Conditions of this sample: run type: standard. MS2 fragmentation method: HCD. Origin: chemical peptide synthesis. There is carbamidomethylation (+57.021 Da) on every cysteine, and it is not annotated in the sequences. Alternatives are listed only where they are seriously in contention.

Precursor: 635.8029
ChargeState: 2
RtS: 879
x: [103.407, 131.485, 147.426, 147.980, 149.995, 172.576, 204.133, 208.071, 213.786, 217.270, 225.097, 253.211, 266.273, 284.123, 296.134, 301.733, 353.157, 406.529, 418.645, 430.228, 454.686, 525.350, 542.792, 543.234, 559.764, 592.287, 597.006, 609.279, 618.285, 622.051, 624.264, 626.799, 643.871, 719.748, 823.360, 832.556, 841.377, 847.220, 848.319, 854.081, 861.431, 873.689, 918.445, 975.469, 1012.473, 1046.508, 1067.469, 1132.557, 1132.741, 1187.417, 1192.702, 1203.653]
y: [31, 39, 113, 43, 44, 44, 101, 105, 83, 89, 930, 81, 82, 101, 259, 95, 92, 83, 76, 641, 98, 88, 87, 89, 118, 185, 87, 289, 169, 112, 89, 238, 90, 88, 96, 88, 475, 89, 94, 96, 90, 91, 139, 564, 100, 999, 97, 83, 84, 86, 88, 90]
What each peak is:
m/z 204.133: y2 +GK
m/z 430.228: y4 +PE
m/z 861.431: y9
m/z 918.445: y10 +G
m/z 975.469: y11 +G
m/z 1046.508: y12 +A
m/z 592.287: y13++ +H
m/z 225.097: b2 +SH
m/z 296.134: b3 +A
m/z 353.157: b4 +G
m/z 841.377: b10
m/z 1067.469: b12 +PE
m/z 823.360: b10-H2O
m/z 626.799: precursor-H2O++
m/z 284.123: int PEG
Potential peptides:
- SHAGGSSSGLPEGK, high, 99%
Modified residues: none; Elemental formula: C51H83N17O21; Theoretical neutral mass: 1269.5949 Da; Intensity explained: 60%; Neutral mass: 1269.591 Da